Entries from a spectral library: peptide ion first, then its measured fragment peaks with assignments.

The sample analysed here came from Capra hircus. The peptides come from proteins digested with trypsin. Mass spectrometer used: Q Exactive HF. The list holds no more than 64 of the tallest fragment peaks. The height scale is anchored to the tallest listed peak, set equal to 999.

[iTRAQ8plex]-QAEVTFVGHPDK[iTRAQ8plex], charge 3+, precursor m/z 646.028
102.055	27	imm. E
110.071	999	imm. H
129.102	24	VG-CO internal
139.086	27	?
141.092	67	?
143.104	22	?
145.100	51	?
147.109	93	?
149.116	27	?
150.066	17	?
157.097	22	VG internal
159.104	50	?
163.111	37	?
165.117	19	?
167.093	139	GH-CO internal
178.061	28	?
183.113	18	?
195.088	77	GH internal
201.087	23	AE internal
201.182	135	?
203.183	132	?
205.190	52	?
219.192	95	?
221.129	19	?
221.194	99	?
223.201	31	?
235.119	21	HP internal
294.154	23	VGH internal
297.099	26	?
299.106	30	?
305.207	63	?
317.177	23	?
329.145	21	?
332.200	51	y3++
359.193	24	?
383.193	18	?
391.724	25	y4-H2O++
400.729	26	y4++
405.271	24	a1
408.230	48	?
417.234	46	?
433.266	216	b1
451.314	250	y1
476.312	19	a2
504.304	105	b2
566.340	105	y2
605.353	38	a3
632.344	17	?
633.346	288	b3
662.393	22	?
663.393	432	y3
704.420	29	a4
732.415	170	b4
789.441	49	?
815.451	157	b5-H2O
833.462	195	b5
857.474	55	y5
936.500	19	?
952.535	55	a6
956.542	20	y6
962.519	75	b6-H2O
980.531	115	b6
1079.598	62	b7
1136.620	87	b8
Confidence: secure

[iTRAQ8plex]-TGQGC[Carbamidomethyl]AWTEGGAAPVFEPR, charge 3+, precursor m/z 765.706
109.076	67	?
110.071	79	?
130.065	171	?
136.087	116	?
141.091	58	?
143.110	49	?
145.101	90	?
147.109	121	?
159.091	163	imm. W
163.112	27	?
169.134	45	?
175.119	88	y1
197.129	32	?
201.183	169	?
203.183	127	?
219.194	135	?
221.104	28	?
221.194	95	?
255.146	39	y2-NH3
272.172	169	y2
305.210	75	?
406.256	37	b1
418.294	135	?
451.315	119	?
521.302	72	?
548.284	39	y4
571.393	37	?
580.356	64	?
591.343	42	b3
592.371	29	?
615.847	45	?
620.368	82	a4
648.359	42	b4
716.932	40	?
717.415	116	?
725.437	63	?
725.937	999	?
733.457	110	?
744.407	134	y6
780.400	28	a5
808.393	54	b5
815.439	58	y7
830.501	51	?
870.515	40	?
871.531	57	?
879.430	100	b6
928.488	29	?
943.500	28	y9
999.551	39	?
1000.540	107	?
1017.573	30	?
1018.571	46	?
1019.502	32	?
1032.594	52	?
1033.587	111	?
1145.660	83	?
1146.665	359	?
1230.662	65	?
1232.686	76	?
1286.753	49	?
1290.753	40	?
1304.759	56	?
1308.764	50	?
1367.700	41	?
Confidence: secure

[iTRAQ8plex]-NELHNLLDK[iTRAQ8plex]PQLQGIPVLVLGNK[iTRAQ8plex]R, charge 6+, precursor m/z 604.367
101.071	180	imm. Q
110.071	863	imm. H
136.076	167	?
141.093	123	?
143.101	140	?
147.109	230	?
149.117	100	?
159.091	110	?
169.134	690	PV-CO internal
171.400	102	?
171.492	114	?
175.119	131	y1
185.166	108	?
186.089	102	QG internal
197.129	482	PV internal
201.183	232	?
203.184	184	?
219.193	287	?
221.195	203	?
223.202	155	?
226.120	301	PQ internal
227.419	299	?
299.172	101	LQG internal
305.208	298	?
310.213	242	IPV internal
388.284	102	?
399.722	425	b4++
418.293	161	?
419.253	150	b1
433.954	106	y9+++
446.287	206	y5++
451.316	160	?
456.745	999	b5++
490.287	201	?
495.819	266	y6++
499.289	188	?
513.288	483	b6++
541.992	131	?
548.292	366	b2
552.365	679	y7++
553.068	103	?
556.990	130	?
562.663	778	b9+++
569.833	162	b7++
576.381	99	?
601.897	199	y8++
618.366	120	?
627.341	331	b8++
633.388	115	a3
637.699	335	b11+++
638.043	384	?
650.424	811	y9++
658.416	106	K[iTRAQ8plex]PQ internal
661.385	468	b3
662.401	101	?
675.388	96	b12+++
737.089	122	b14+++
778.471	144	y4
843.492	199	b9++
891.562	233	y5
990.620	94	y6
995.648	132	?
1103.703	112	y7
2886.530	101	?
Confidence: secure